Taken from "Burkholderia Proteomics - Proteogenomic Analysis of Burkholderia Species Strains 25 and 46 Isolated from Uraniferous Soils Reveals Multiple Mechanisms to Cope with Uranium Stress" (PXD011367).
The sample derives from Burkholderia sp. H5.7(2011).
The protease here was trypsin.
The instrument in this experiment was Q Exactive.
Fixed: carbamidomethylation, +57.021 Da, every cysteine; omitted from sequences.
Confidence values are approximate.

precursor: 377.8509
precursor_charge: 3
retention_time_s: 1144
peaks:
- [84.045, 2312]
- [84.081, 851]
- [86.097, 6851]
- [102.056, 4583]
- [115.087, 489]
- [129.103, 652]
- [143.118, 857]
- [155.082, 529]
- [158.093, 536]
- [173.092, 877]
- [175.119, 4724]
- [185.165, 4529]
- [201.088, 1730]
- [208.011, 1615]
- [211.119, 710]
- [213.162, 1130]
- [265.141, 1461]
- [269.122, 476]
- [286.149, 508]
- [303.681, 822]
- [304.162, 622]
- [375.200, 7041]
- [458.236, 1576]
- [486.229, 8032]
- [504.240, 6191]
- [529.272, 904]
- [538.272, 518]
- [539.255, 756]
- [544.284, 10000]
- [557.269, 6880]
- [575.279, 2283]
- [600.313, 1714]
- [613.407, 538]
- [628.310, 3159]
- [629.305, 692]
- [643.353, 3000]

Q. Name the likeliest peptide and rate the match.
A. AREEAAEAER
Confidence: almost certain, 99%

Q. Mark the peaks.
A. [(175.119, "y_1"), (304.162, "y_2"), (375.200, "y_3"), (504.240, "y_4"), (575.279, "y_5"), (486.229, "b_4"), (557.269, "b_5"), (628.310, "b_6"), (158.093, "y_1-NH3"), (286.149, "y_2-H2O"), (211.119, "b_2-NH3"), (539.255, "b_5-H2O"), (458.236, "a_4"), (529.272, "a_5"), (600.313, "a_6"), (173.092, "EA-CO internal"), (201.088, "EA internal"), (84.045, "imm(E-H2O)"), (102.056, "imm(E)")]

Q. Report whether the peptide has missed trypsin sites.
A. The peptide has 1, after R2.

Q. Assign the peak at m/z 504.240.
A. At m/z 504.240 the ion is y_4, which denotes the last 4 residues (EAER), charge 1+.

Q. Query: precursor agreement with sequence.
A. Using the theoretical m/z of 377.8511, one obtains an error of -0.7 ppm.